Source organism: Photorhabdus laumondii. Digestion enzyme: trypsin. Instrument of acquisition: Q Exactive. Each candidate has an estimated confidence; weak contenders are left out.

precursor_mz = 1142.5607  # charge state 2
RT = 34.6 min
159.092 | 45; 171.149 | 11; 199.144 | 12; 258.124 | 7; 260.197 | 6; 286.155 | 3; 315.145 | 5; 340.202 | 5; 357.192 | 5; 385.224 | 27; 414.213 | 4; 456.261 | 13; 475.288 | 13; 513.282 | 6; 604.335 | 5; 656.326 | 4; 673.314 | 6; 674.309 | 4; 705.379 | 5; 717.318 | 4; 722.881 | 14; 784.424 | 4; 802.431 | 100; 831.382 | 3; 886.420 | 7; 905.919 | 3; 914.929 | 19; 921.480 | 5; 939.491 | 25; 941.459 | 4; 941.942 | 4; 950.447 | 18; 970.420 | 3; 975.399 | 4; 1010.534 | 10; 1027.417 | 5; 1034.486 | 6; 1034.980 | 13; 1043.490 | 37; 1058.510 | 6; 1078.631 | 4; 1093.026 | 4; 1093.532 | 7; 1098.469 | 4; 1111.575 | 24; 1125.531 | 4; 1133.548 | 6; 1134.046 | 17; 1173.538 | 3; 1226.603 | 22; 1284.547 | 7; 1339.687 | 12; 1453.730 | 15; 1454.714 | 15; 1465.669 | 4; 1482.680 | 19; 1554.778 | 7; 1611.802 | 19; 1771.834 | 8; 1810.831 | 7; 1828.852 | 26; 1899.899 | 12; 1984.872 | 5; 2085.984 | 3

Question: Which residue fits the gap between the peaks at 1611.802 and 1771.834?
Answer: Observed difference: 160.032. Matching residue: cysteine (C) with carbamidomethylation. Residue mass: 160.031.

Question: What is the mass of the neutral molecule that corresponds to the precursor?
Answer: Multiplying (m/z − 1.00728) by 2 gives a neutral mass of 2283.107 Da.

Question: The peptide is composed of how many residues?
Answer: 21 residues.

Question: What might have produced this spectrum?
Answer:
* VVWAGC[+57.0215]GTNLDTAHPTESQLK (99%)

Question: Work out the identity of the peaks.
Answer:
* 159.092 = imm(W)
* 171.149 = a2
* 199.144 = b2
* 258.124 = int. WA
* 260.197 = y2
* 286.155 = int. VW
* 315.145 = int. WAG
* 357.192 = int. VWA
* 385.224 = b3
* 414.213 = int. VWAG
* 456.261 = b4
* 475.288 = y4
* 513.282 = b5
* 604.335 = y5
* 656.326 = int. PTESQL
* 673.314 = b6
* 674.309 = b6 13C
* 705.379 = y6
* 784.424 = y7-18
* 802.431 = y7
* 831.382 = b8
* 886.420 = y16^2
* 905.919 = y17-18^2
* 914.929 = y17^2
* 921.480 = y8-18
* 939.491 = y8
* 941.942 = y18-17^2
* 950.447 = y18^2
* 1010.534 = y9
* 1034.486 = y19-18^2
* 1034.980 = y19-17^2
* 1043.490 = y19^2
* 1058.510 = b10
* 1093.026 = y20^2
* 1093.532 = y20^2 13C
* 1111.575 = y10
* 1133.548 = p-18^2
* 1134.046 = p-17^2
* 1173.538 = b11
* 1226.603 = y11
* 1339.687 = y12
* 1453.730 = y13
* 1454.714 = y13 13C
* 1482.680 = b14
* 1554.778 = y14
* 1611.802 = y15
* 1771.834 = y16
* 1810.831 = y17-18
* 1828.852 = y17
* 1899.899 = y18
* 2085.984 = y19